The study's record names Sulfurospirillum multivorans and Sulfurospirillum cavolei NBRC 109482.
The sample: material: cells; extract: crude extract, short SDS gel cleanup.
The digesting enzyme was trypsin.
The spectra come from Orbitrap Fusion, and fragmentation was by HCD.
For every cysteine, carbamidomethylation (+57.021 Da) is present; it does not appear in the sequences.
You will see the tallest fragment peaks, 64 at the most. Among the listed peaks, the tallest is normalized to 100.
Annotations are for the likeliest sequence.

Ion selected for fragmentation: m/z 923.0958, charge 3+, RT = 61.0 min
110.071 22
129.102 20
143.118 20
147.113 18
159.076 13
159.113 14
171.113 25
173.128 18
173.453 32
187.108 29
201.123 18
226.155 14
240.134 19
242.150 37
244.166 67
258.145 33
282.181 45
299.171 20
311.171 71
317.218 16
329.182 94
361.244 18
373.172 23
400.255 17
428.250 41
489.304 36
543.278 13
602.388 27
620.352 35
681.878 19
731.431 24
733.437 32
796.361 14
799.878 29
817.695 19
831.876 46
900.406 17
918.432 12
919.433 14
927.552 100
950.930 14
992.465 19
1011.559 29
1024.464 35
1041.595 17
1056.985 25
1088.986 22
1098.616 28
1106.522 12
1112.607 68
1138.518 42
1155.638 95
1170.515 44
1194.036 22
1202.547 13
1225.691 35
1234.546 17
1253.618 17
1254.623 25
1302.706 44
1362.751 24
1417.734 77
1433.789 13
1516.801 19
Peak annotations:
147.113: y1
244.166: y2
1024.464: y8
831.876: y13²⁺
900.406: y14²⁺
950.930: y15²⁺
1088.986: y17²⁺
1170.515: y18²⁺
1234.546: y19²⁺
187.108: b2
428.250: b4
129.102: y1-H2O
226.155: y2-H2O
799.878: y13-CH4SO²⁺
1056.985: y17-CH4SO²⁺
1138.518: y18-CH4SO²⁺
1202.547: y19-CH4SO²⁺
282.181: b3-H2O
159.113: a2
400.255: a4
311.171: internal-SIQ-H2O
329.182: internal-SIQ
110.071: Imm-H
Sequence: VSIQYEFTHPFEQHLM(ox)NM(ox)QMPK [0.40]; VSIQYEFTHPFEQHLMNM(ox)QM(ox)PK [0.25]; VSIQYEFTHPFEQHLM(ox)NMQM(ox)PK [0.25]
The fragments leave the site open.
Species: Sulfurospirillum multivorans; Measured neutral mass: 2766.266 Da